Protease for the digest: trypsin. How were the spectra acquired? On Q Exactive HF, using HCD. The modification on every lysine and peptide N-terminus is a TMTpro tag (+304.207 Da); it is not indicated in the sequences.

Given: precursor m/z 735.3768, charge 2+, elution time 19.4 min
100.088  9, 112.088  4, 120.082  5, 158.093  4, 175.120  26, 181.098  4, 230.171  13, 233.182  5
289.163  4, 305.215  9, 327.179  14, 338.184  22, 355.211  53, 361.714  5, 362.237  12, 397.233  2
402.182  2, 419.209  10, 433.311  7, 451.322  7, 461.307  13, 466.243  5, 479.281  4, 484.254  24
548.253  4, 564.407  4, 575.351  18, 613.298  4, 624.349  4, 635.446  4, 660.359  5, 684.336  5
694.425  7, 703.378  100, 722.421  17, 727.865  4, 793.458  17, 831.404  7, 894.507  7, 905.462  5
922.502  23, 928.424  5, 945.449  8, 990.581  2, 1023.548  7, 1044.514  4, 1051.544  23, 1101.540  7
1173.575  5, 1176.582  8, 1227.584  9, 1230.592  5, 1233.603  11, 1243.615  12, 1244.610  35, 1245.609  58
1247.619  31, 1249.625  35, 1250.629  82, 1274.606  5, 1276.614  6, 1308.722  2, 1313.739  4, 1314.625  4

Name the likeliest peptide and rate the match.
GVNFAEEPM[Oxidation]R
P(correct): 99%

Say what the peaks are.
mz,ion
175.120,y_1
419.209,y_3
548.253,y_4
362.237,b_1
461.307,b_2
575.351,b_3
722.421,b_4
793.458,b_5
922.502,b_6
1051.544,b_7
158.093,y_1-NH3
355.211,y_3-CH4SO
402.182,y_3-NH3
484.254,y_4-CH4SO
613.298,y_5-CH4SO
684.336,y_6-CH4SO
831.404,y_7-CH4SO
945.449,y_8-CH4SO
1044.514,y_9-CH4SO
433.311,a_2
694.425,a_4
894.507,a_6
1023.548,a_7
703.378,prec-CH4SO^2+
112.088,R-NH3 immonium
120.082,F immonium
305.215,tag ion

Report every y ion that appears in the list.
y1, y3 and y4.